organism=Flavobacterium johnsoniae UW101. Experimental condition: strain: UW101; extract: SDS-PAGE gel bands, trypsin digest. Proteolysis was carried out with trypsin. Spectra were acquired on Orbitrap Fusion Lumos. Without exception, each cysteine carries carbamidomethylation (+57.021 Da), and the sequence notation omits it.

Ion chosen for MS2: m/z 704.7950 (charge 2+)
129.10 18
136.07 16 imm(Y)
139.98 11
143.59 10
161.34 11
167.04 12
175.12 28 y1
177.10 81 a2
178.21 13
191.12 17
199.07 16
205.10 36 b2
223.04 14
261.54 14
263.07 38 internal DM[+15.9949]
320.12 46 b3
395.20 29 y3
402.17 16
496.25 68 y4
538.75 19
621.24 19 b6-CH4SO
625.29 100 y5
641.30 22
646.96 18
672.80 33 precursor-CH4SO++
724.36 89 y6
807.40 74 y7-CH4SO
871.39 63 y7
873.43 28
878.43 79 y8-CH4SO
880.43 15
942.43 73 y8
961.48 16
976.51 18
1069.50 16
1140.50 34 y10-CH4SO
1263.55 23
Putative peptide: GFDM[+15.9949]AM[+15.9949]VETGYR
Probability correct: 99%
Not ruled out: none
Molecular formula: C59H89N15O21S2 | Precursor mass error: -3.2 ppm | Matched intensity: 73% | Protein match: Hypothetical lipoprotein (Fjoh_2993, A5FFK2) | Location: 45-56 | Protein's organism: Flavobacterium johnsoniae | Observed mass: 1407.575 Da